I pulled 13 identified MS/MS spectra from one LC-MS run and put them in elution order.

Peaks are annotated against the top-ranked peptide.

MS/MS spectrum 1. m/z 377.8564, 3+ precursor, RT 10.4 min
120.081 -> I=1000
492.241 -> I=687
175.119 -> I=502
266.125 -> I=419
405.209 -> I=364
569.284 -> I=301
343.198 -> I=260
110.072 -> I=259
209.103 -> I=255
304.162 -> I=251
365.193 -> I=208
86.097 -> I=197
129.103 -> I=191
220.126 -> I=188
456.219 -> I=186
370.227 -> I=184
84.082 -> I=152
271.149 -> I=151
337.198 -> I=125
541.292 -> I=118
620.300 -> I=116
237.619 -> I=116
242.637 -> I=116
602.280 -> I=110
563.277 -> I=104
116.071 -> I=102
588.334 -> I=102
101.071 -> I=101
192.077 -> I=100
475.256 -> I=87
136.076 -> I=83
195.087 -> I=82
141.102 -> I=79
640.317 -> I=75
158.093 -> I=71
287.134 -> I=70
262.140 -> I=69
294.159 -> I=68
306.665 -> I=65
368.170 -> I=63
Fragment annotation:
y1 175.119
y2 304.162
y3 405.209
y4 492.241
y5 563.277
y6 620.300
b2 209.103
b3 266.125
b4 365.193
b6 569.284
b7 640.317
y1-NH3 158.093
y2-NH3 287.134
y4-H2O(2+) 237.619
a4 337.198
a6 541.292
int HG 195.087
Imm-H 110.072
Imm-F 120.081
What it could be:
* AHGVFGASTER [0.99]
Modified residues: none
Elemental formula: C48H74N16O16
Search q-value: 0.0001

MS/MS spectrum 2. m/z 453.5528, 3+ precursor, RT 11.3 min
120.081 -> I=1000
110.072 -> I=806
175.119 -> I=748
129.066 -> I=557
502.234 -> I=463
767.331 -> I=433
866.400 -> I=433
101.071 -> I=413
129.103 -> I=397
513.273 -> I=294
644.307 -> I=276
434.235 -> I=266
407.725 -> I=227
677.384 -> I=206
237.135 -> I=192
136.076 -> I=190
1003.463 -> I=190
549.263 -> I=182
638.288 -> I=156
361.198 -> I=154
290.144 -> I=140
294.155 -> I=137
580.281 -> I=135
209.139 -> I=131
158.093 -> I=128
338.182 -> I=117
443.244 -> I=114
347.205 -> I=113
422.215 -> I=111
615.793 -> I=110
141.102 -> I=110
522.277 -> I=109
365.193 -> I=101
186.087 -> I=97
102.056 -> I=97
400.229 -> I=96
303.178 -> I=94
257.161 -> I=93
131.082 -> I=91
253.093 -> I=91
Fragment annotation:
y1 175.119
y2 290.144
y5 638.288
y6 767.331
y7 866.400
y8 1003.463
y8(2+) 502.234
y10(2+) 580.281
y11(2+) 615.793
y12(2+) 644.307
b2 129.066
y1-NH3 158.093
b5-H2O 338.182
a2 101.071
int NA 186.087
int VH-CO 209.139
int VH 237.135
int GVH 294.155
int AGVH 365.193
Imm-E 102.056
Imm-H 110.072
Imm-Y 136.076
What it could be:
* AGAGVHVENAYDR [0.99]
Modified residues: none
Elemental formula: C57H87N19O20
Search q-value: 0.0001

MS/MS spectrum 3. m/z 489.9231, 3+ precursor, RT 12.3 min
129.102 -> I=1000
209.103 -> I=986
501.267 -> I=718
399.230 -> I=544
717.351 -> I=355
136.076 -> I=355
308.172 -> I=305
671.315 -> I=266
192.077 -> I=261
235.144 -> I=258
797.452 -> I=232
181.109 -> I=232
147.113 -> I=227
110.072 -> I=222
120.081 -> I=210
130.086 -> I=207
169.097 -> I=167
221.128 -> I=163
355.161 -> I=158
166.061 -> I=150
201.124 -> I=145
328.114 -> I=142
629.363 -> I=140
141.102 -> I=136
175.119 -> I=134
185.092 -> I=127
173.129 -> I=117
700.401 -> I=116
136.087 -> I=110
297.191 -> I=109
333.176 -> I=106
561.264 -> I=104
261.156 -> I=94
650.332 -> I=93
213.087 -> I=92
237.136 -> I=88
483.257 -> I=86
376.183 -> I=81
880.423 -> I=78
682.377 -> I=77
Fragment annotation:
y1 147.113
y3 333.176
y5 501.267
y6 629.363
y7 700.401
y8 797.452
y8(2+) 399.230
b2 209.103
b3 308.172
b6 671.315
y1-H2O 129.102
y1-NH3 130.086
y5-H2O 483.257
a2 181.109
int PA-CO 141.102
int PA 169.097
int VT-CO 173.129
int DP-CO 185.092
int VT 201.124
int DP 213.087
int HV 237.136
int PAK 297.191
int PAGE 355.161
Imm-H 110.072
Imm-F 120.081
What it could be:
* AHVTFDPAKPAGEK [0.99]
Modified residues: none
Elemental formula: C66H102N18O20
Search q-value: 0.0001

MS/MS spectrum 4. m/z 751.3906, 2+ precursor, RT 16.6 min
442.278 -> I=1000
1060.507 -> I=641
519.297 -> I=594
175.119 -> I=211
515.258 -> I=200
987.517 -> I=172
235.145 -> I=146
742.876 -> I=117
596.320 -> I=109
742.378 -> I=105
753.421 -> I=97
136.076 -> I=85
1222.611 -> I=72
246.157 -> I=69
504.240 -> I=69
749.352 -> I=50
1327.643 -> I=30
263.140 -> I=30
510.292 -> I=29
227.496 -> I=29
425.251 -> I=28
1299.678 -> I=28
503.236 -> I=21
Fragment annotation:
y1 175.119
y4 442.278
y7 753.421
y9(2+) 519.297
b2 263.140
b6 749.352
b9 1060.507
y4-NH3 425.251
y9-H2O(2+) 510.292
y11-NH3 1222.611
a2 235.145
prec-H2O(2+) 742.378
prec-NH3(2+) 742.876
Imm-Y 136.076
What it could be:
* YVSDQRPVDGPLR [0.90]
Modified residues: none
Elemental formula: C65H104N20O21
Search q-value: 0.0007

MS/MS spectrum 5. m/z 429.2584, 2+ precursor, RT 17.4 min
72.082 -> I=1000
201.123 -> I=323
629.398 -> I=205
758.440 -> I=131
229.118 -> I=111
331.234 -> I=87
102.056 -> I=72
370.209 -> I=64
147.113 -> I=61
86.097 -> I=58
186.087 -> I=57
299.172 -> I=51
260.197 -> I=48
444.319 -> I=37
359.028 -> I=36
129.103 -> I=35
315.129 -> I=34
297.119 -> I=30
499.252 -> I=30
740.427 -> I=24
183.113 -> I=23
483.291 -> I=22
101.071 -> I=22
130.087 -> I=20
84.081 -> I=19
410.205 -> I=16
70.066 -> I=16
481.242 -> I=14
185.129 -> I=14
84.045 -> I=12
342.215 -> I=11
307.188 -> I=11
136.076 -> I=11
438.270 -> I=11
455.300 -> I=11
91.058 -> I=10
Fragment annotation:
y1 147.113
y2 260.197
y3 331.234
y4 444.319
y6 629.398
y7 758.440
b2 229.118
y1-H2O 129.103
y1-NH3 130.087
y7-H2O 740.427
a2 201.123
int IA 185.129
int GQ 186.087
int EGQ-H2O 297.119
int GQI 299.172
int EGQ 315.129
int GQIA 370.209
Imm-V 72.082
Imm-E-H2O 84.045
Imm-K-NH3 84.081
Imm-L/I 86.097
Imm-Q 101.071
Imm-E 102.056
What it could be:
* VEGQIALK [0.99]
Modified residues: none
Elemental formula: C38H68N10O12
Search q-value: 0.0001

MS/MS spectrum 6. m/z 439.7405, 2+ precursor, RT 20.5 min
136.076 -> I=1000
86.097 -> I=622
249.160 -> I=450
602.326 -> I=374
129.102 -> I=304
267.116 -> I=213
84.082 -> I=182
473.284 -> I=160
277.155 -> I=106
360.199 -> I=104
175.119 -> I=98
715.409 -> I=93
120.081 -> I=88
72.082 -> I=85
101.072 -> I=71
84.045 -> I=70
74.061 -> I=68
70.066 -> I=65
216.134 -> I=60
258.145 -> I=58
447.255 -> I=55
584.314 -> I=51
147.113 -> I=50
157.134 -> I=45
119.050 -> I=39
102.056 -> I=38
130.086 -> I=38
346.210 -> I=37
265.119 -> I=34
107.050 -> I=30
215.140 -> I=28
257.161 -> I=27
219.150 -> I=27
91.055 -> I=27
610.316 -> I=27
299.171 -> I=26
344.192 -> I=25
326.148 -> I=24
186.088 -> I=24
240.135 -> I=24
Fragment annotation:
y1 175.119
y3 360.199
y4 473.284
y5 602.326
y6 715.409
b2 277.155
y5-H2O 584.314
a2 249.160
int GQ 186.088
int LGQ 299.171
Imm-E-H2O 84.045
Imm-L/I 86.097
Imm-Q 101.072
Imm-E 102.056
Imm-Y 136.076
What it could be:
* YLELGQR [0.99]
Modified residues: none
Elemental formula: C39H63N11O12
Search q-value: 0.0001

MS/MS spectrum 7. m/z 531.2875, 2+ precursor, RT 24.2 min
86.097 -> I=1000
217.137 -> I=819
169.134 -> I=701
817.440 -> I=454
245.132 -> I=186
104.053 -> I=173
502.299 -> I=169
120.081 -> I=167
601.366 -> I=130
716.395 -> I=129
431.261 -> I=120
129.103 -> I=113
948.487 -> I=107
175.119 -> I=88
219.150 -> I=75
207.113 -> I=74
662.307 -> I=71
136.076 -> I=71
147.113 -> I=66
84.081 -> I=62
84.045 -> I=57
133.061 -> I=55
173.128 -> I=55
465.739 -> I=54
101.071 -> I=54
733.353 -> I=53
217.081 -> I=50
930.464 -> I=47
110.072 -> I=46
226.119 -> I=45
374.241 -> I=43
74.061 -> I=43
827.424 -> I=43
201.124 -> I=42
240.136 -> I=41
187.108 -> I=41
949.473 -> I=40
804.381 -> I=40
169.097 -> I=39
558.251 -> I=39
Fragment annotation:
y1 147.113
y3 374.241
y4 431.261
y5 502.299
y6 601.366
y7 716.395
y8 817.440
y9 948.487
b2 245.132
y1-H2O 129.103
y9-H2O 930.464
y9-H2O(2+) 465.739
a2 217.137
int TD 217.081
Imm-T 74.061
Imm-K-NH3 84.081
Imm-L/I 86.097
Imm-M 104.053
What it could be:
* IMTDVAGNIK [0.99]
Modified residues: none
Elemental formula: C45H80N12O15S
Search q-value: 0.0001

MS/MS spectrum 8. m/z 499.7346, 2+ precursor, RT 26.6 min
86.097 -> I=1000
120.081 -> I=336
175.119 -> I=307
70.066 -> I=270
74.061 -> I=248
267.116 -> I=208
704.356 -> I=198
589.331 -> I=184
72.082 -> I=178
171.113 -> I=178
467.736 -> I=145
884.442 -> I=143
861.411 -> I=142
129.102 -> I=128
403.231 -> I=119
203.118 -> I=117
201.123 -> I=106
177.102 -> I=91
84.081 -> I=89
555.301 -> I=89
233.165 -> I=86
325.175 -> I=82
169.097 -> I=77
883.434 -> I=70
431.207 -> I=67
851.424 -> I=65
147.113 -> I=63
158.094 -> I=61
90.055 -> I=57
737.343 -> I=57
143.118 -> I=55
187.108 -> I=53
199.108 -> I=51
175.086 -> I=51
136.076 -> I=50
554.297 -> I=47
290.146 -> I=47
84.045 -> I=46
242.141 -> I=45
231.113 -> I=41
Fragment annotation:
y1 175.119
y2 290.146
y3 403.231
y5 589.331
y6 704.356
y7 851.424
y1-NH3 158.094
b2-CH4SO 231.113
a2 267.116
prec-CH4SO(2+) 467.736
int SV-H2O 169.097
int SV 187.108
Imm-V 72.082
Imm-L/I 86.097
Imm-F 120.081
What it could be:
* M[+15.9949]FDSVLDR [0.99]
Modified residues: oxidation on M1
Elemental formula: C42H67N11O15S
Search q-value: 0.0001

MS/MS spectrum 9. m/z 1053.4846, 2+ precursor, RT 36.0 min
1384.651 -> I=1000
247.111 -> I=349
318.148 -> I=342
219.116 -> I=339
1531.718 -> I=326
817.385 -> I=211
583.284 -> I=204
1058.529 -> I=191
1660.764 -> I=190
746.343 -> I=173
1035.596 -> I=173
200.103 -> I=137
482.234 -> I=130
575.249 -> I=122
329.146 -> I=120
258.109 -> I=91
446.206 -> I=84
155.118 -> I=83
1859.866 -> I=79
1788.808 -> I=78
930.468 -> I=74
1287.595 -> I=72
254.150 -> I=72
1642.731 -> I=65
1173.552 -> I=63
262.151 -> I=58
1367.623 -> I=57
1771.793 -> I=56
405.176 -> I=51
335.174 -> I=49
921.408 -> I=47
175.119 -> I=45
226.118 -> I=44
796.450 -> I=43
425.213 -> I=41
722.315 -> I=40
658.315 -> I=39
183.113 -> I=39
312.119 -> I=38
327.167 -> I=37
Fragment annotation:
y1 175.119
y2 262.151
y3 425.213
y4 482.234
y5 583.284
y6 746.343
y7 817.385
y8 930.468
y9 1058.529
y10 1173.552
y11 1287.595
y12 1384.651
y13 1531.718
y14 1660.764
y15 1788.808
y16 1859.866
b2 247.111
b3 318.148
b4 446.206
b5 575.249
b6 722.315
y12-NH3 1367.623
y14-H2O 1642.731
y15-NH3 1771.793
b2-CH4SO 183.113
b3-CH4SO 254.150
b6-CH4SO 658.315
a2 219.116
int AQ 200.103
int QE 258.109
int AQE 329.146
int QEF 405.176
What it could be:
* M[+15.9949]VAQEFPNDQLAYTGYSR [0.99]
Modified residues: oxidation on M1
Elemental formula: C92H136N24O31S
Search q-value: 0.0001

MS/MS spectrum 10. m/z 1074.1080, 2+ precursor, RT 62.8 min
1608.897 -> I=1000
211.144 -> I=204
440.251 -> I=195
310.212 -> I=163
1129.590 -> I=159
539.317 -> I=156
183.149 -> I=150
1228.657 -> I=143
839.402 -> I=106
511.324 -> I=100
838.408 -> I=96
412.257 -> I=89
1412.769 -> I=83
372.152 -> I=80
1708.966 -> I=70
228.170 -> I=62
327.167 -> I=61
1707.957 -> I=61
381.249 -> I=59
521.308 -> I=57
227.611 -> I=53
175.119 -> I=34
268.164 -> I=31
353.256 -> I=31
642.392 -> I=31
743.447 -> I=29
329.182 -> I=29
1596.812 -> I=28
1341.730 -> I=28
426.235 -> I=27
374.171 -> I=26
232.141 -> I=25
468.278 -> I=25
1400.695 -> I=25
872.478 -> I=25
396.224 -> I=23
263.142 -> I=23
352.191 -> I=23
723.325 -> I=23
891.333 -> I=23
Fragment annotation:
y1 175.119
y2 232.141
y6 642.392
y7 743.447
y8 872.478
y11 1129.590
y12 1228.657
y13 1341.730
y14 1412.769
y16 1608.897
y17 1707.957
b4 327.167
b5 440.251
b6 539.317
b6-H2O 521.308
a5 412.257
a6 511.324
int PI-CO 183.149
int PI 211.144
int PVA 268.164
int PIV 310.212
int APIV 381.249
y17 M+1 1708.966
What it could be:
* TGAPIVPVAIVGAEETSPLLGR [0.99]
Modified residues: none
Elemental formula: C96H163N25O30
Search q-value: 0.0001

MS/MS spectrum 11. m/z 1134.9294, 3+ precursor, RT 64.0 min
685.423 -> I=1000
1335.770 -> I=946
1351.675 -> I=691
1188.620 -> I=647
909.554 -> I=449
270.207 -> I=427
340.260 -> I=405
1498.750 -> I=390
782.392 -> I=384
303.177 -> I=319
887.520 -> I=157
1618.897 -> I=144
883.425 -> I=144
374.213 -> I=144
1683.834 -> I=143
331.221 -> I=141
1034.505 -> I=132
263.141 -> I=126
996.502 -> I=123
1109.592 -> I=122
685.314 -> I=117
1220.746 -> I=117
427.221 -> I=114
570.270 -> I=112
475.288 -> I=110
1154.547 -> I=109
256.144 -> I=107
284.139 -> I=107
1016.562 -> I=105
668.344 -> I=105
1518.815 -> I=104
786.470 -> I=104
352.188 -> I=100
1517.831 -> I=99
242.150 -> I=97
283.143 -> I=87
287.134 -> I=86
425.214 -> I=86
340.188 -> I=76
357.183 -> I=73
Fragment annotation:
y4 475.288
y6 685.423
y7 786.470
y8 887.520
y9 1016.562
y11 1188.620
y12 1351.675
y13 1498.750
y15 1683.834
y18(2+) 1034.505
b3 340.260
b8 909.554
b11 1220.746
b12 1335.770
b14 1618.897
int LQ 242.150
int PW-CO 256.144
int PW 284.139
int TGQ 287.134
int PLTD 427.221
int PWTGQ 570.270
What it could be:
* LLLLQDGRPLTDPWTGQFYGDETTPLTNLK [0.90]
Modified residues: none
Elemental formula: C155H240N38O48
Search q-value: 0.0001

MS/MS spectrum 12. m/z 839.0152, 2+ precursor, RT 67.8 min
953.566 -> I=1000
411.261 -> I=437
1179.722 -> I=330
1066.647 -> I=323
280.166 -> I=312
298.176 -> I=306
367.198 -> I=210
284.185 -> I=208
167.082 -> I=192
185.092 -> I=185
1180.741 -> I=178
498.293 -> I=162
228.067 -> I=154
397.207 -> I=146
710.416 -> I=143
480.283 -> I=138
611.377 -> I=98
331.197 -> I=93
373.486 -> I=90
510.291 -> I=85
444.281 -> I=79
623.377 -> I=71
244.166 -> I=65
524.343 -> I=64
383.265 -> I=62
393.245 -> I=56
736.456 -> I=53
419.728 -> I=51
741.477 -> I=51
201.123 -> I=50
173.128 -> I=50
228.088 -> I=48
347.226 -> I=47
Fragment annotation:
y2 244.166
y3 331.197
y4 444.281
y9 953.566
y10 1066.647
y11 1179.722
b2 201.123
b3 298.176
b5 498.293
b6 611.377
b3-H2O 280.166
b4-H2O 367.198
b5-H2O 480.283
a2 173.128
int SP-H2O 167.082
int SP 185.092
int IPDA 397.207
int PSIL 411.261
int PDALI 510.291
int PSILI 524.343
int PDALII 623.377
What it could be:
* ISPSILIPDALIISPK [0.99]
Modified residues: none
Elemental formula: C79H137N17O22
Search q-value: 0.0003

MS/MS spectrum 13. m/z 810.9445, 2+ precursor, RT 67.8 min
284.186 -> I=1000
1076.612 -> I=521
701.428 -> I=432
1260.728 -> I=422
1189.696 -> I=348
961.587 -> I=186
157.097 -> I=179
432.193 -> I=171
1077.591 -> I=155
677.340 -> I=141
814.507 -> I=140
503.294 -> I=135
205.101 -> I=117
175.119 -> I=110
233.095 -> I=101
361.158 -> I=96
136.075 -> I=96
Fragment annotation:
y1 175.119
y4 503.294
y6 701.428
y7 814.507
y8 961.587
y9 1076.612
y10 1189.696
y11 1260.728
b2 233.095
b3 361.158
b4 432.193
a2 205.101
What it could be:
* TMQALDFLVVINTR [0.99]
Modified residues: none
Elemental formula: C72H121N19O21S
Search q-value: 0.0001

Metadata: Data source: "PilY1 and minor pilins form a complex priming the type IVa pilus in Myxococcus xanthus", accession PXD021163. Species of origin: Myxococcus xanthus DK 1622. The study asks how PilY1 and four minor pilins contribute to type IVa pilus extension in Myxococcus xanthus. Label-free proteomics was used on whole-cell extracts of cells grown on CTT agar and on pull-downs of tagged PilY1.3 or PilW3 against tagged GFP controls, to find interaction partners within the pilus machine. The sample: strain: DK1622 derivative. Protein cleavage by trypsin. Measurements were performed with Q Exactive as the instrument.